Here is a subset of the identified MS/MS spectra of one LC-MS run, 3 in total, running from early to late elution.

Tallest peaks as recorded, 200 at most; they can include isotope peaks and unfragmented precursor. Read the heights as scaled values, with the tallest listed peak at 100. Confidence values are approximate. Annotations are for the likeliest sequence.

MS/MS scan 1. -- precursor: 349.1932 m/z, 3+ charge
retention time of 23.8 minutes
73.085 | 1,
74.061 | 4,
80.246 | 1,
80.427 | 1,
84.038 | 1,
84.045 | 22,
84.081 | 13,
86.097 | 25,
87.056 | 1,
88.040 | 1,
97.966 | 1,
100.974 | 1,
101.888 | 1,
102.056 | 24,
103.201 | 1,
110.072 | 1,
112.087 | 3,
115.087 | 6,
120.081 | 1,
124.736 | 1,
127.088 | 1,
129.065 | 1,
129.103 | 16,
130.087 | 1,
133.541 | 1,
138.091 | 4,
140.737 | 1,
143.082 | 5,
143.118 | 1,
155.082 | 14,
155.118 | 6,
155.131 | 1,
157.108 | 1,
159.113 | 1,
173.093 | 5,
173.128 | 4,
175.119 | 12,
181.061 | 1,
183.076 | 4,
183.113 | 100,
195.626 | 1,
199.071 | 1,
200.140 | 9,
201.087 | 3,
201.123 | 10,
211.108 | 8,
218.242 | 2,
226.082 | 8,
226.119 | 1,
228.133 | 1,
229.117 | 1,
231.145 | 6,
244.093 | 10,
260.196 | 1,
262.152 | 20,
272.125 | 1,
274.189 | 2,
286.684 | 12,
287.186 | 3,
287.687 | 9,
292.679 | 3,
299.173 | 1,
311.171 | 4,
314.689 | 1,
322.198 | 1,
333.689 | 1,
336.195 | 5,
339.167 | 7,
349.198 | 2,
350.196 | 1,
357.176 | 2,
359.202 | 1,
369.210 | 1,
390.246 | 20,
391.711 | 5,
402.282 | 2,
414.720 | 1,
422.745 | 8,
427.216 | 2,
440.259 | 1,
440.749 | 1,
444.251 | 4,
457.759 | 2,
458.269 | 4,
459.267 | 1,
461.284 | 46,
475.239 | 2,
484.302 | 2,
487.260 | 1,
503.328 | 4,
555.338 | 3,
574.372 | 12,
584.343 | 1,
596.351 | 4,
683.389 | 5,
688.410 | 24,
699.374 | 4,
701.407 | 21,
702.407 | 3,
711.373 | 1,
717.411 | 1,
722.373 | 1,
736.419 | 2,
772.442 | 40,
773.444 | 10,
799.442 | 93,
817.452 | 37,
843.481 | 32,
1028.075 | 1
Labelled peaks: 175.119 is y1 | 262.152 is y2 | 390.246 is y3 | 195.626 is y3^2+ | 461.284 is y4 | 231.145 is y4^2+ | 574.372 is y5 | 688.410 is y6 | 817.452 is y7 | 229.117 is b2 | 157.108 is y1-H2O | 336.195 is y6-NH3^2+ | 799.442 is y7-H2O | 211.108 is b2-H2O | 102.056 is a1 | 201.123 is a2 | 200.140 is internal-AK | 226.082 is internal-EN-H2O | 228.133 is internal-NL | 244.093 is internal-EN | 299.173 is internal-NLA | 339.167 is internal-ENL-H2O | 357.176 is internal-ENL | 84.045 is imm. E-H2O | 84.081 is imm. K-NH3 | 86.097 is imm. L/I | 87.056 is imm. N | 112.087 is imm. R-NH3
ID: EVENLAKSR
How sure: confident
Modified residues: none
Explained intensity: 51%
Measured neutral mass: 1044.558 Da

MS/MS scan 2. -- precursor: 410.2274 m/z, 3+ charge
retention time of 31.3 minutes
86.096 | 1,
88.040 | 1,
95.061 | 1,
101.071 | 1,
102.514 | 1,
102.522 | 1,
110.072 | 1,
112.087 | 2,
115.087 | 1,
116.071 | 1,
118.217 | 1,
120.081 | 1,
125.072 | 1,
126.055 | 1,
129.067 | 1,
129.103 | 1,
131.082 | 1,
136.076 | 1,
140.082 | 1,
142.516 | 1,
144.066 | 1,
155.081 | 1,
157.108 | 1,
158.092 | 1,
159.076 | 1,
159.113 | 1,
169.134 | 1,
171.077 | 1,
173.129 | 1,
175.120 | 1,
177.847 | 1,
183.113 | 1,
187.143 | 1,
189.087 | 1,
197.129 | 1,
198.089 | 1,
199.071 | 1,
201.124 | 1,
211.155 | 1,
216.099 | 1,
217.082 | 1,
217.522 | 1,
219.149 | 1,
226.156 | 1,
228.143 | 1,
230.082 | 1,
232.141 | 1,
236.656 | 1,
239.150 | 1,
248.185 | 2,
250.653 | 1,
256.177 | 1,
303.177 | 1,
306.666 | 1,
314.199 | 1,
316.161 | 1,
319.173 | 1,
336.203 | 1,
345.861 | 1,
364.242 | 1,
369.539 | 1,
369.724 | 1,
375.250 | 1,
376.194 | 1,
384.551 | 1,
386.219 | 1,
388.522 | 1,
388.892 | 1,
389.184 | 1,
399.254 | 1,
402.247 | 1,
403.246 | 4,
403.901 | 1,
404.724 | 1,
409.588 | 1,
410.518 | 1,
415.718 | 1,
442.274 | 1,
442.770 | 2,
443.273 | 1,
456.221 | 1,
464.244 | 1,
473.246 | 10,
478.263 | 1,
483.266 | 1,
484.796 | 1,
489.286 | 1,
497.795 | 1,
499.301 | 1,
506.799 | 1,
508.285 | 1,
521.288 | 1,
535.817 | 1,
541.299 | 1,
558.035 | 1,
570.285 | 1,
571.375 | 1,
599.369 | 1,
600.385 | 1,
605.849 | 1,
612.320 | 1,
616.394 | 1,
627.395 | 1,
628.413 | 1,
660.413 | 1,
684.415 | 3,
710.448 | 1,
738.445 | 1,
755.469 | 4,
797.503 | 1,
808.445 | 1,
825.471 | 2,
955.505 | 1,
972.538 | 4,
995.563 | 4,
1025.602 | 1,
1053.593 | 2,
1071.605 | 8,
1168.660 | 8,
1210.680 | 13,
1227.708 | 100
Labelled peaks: 175.120 is y1 | 303.177 is y2 | 402.247 is y3 | 627.395 is y5 | 314.199 is y5^2+ | 684.415 is y6 | 797.503 is y7 | 399.254 is y7^2+ | 442.770 is y8^2+ | 506.799 is y9^2+ | 217.082 is b2 | 157.108 is y1-H2O | 158.092 is y1-NH3 | 995.563 is y9-NH3 | 497.795 is y9-H2O^2+ | 199.071 is b2-H2O | 88.040 is a1 | 189.087 is a2 | 86.096 is imm. L/I | 101.071 is imm. Q | 112.087 is imm. R-NH3 | 443.273 is y8^2+ 13C
ID: DTQSIGPKVQR
How sure: fairly confident
Modified residues: none
Explained intensity: 10%
Measured neutral mass: 1227.660 Da
Likely co-fragmented peptide: RVFPVRPGSGR, charge 3, m/z 409.91; its peaks: 232.141 is y2 | 256.177 is b2 | 319.173 is y3 | 376.194 is y4 | 403.246 is b3 | 473.246 is y5 | 599.369 is b5 | 755.469 is b6 | 825.471 is y8 | 972.538 is y9 | 1053.593 is b10 | 1071.605 is y10

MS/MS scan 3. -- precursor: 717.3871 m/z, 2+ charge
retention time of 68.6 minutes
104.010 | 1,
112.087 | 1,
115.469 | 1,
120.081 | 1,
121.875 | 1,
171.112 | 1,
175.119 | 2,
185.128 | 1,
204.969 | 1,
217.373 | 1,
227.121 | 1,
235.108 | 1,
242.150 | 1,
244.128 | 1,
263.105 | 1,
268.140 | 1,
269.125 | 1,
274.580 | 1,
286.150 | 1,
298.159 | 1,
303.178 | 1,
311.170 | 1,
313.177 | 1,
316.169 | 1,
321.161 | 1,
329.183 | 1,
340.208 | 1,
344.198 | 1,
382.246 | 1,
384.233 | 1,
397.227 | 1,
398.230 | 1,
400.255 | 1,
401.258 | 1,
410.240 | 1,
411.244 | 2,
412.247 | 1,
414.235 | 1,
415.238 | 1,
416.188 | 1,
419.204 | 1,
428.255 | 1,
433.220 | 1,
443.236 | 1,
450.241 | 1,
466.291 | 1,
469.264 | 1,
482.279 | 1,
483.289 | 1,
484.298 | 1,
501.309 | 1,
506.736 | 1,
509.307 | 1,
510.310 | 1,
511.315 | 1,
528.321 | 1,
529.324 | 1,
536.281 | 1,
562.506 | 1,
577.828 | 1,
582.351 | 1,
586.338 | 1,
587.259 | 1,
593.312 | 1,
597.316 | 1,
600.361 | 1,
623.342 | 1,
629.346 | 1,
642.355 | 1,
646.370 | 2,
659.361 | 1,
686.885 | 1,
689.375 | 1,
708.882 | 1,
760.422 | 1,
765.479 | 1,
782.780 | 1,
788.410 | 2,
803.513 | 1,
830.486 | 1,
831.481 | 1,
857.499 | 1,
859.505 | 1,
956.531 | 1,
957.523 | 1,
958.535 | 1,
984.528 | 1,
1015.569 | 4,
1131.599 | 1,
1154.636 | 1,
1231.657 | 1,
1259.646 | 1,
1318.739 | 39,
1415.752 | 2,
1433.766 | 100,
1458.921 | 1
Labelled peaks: 175.119 is y1 | 303.178 is y2 | 646.370 is y5 | 830.486 is y7 | 1015.569 is y9 | 586.338 is y10^2+ | 1318.739 is y11 | 263.105 is b2 | 419.204 is b3 | 788.410 is b7 | 443.236 is b8^2+ | 984.528 is b9 | 1131.599 is b10 | 1259.646 is b11 | 286.150 is y2-NH3 | 433.220 is y3-NH3 | 629.346 is y5-NH3 | 1154.636 is y10-NH3 | 577.828 is y10-NH3^2+ | 587.259 is b5-NH3 | 235.108 is a2 | 956.531 is a9 | 1231.657 is a11 | 1433.766 is precursor | 344.198 is internal-PVF | 410.240 is internal-QLAP | 415.238 is internal-APVF | 112.087 is imm. R-NH3 | 120.081 is imm. F
ID: DFRGQLAPVFQR
How sure: fairly confident
Modified residues: none
Explained intensity: 85%
Measured neutral mass: 1432.760 Da

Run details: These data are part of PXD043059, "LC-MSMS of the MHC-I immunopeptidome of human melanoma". Sample: Homo sapiens. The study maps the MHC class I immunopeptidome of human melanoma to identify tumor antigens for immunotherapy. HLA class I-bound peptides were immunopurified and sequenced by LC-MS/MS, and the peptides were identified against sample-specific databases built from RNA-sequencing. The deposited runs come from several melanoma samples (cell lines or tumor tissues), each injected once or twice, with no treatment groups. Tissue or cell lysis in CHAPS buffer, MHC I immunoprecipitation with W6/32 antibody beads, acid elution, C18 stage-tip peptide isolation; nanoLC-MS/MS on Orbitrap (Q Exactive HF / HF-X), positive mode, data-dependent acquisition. Sample conditions: extract: MHC class I immunoprecipitated peptides. Proteolytic digestion was not part of the sample preparation.